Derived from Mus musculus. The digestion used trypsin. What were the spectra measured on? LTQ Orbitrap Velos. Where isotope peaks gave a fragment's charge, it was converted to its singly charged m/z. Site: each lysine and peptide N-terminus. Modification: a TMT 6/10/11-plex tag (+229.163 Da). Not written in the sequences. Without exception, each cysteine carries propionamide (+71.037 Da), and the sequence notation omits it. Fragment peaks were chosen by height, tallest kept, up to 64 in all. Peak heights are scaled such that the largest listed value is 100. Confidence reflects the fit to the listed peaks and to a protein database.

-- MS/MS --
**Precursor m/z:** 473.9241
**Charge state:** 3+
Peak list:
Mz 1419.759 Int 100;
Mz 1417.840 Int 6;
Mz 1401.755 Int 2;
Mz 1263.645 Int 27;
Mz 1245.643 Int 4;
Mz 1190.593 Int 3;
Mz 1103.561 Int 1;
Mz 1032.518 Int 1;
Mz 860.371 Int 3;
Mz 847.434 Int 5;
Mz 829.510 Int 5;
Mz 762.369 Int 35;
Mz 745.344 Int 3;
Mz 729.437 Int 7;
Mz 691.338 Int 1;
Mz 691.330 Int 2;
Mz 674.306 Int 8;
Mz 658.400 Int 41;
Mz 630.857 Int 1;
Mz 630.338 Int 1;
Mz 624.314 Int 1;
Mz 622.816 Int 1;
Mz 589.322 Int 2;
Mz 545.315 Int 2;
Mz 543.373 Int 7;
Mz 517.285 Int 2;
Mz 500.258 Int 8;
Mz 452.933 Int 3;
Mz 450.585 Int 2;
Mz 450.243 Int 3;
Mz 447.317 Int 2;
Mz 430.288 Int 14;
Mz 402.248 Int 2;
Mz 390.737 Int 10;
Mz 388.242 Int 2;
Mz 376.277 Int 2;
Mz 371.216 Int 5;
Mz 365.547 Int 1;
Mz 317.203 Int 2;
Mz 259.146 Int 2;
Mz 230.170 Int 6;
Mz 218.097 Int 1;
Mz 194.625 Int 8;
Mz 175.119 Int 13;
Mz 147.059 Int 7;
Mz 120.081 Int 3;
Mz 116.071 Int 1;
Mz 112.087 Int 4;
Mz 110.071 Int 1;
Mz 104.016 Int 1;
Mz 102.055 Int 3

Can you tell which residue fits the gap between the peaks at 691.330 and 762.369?
Subtraction gives 71.039, which matches the residue mass of alanine (A) (71.037).

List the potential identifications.
SLLDACEGRR
Estimated confidence: confident, 99%
Also possible: nothing close

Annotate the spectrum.
| m/z | ion |
|---|---|
| 102.055 | immonium E |
| 112.087 | immonium R-NH3 |
| 175.119 | y1 |
| 194.625 | y3++ |
| 230.170 | whole tag |
| 259.146 | y4++ |
| 317.203 | b1 |
| 371.216 | y3-NH3 |
| 388.242 | y3 |
| 430.288 | b2 |
| 500.258 | y4-NH3 |
| 517.285 | y4 |
| 543.373 | b3 |
| 658.400 | b4 |
| 674.306 | y5-NH3 |
| 691.330 | y5 |
| 729.437 | b5 |
| 745.344 | y6-NH3 |
| 762.369 | y6 |
| 860.371 | y7-NH3 |
| 1032.518 | b7 |
| 1103.561 | y9 |
| 1245.643 | b9 |
| 1419.759 | precursor |

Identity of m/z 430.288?
Identity of m/z 430.288: b2 - the first 2 residues (SL), charge 1+.

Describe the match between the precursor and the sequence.
Calculated m/z: 473.9240; error: +0.1 ppm.

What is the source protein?
Spectrin beta chain, non-erythrocytic 1 (Sptbn1, Q62261), residues 1895 to 1904.

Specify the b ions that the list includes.
b1, b2, b3, b4, b5, b7 and b9.